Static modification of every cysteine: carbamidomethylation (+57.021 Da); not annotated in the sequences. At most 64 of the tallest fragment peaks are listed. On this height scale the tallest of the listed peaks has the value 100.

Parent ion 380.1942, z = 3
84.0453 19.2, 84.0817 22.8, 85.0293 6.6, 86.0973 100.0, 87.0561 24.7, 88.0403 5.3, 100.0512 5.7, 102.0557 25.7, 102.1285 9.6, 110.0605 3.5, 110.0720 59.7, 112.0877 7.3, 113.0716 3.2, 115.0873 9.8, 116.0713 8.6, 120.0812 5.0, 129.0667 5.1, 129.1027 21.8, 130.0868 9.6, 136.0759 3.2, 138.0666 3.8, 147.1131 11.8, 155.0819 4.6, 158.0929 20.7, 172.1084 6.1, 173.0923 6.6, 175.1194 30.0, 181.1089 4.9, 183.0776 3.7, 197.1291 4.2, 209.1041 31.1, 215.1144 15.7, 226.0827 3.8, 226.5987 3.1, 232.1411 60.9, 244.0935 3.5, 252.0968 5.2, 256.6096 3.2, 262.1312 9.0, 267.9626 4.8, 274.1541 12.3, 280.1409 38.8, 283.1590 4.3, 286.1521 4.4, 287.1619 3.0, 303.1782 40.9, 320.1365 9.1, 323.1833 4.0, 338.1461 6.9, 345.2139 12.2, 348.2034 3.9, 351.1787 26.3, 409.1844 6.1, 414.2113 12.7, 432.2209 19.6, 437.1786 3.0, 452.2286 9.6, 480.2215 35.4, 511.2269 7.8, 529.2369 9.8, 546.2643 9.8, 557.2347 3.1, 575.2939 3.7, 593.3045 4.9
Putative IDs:
- AAHAEINEAGR (prob. 99%)
Mods: none
Source protein: Ovalbumin (SERPINB14, P01012)
Species: Gallus gallus
Precursor neutral mass: 1137.561 Da
Stretches of unproven order: A1-H3
Fragment ions: immonium E-H2O (84.0453); immonium L/I (86.0973); immonium N (87.0561); immonium E (102.0557); immonium H (110.0720); immonium R-NH3 (112.0877); a2 (115.0873); int(AG) (129.0667); y1-NH3 (158.0929); y1 (175.1194); int(AH-CO) (181.1089); int(AH) (209.1041); y2-NH3 (215.1144); int(NE-H2O) (226.0827); y2 (232.1411); int(NE) (244.0935); b3-H2O (262.1312); b3 (280.1409); y3-NH3 (286.1521); y3 (303.1782); int(HAE-H2O) (320.1365); a4 (323.1833); int(HAE) (338.1461); b4 (351.1787); int(AHAE) (409.1844); y4-H2O (414.2113); y4 (432.2209); a5 (452.2286); b5 (480.2215); y5-NH3 (529.2369); y5 (546.2643); b6-H2O (575.2939); b6 (593.3045)

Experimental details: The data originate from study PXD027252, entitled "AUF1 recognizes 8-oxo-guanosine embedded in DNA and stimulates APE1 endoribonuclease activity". In terms of species, the sample is from Homo sapiens. The proteins had been digested by trypsin. MS/MS on Q Exactive, fragmentation by HCD.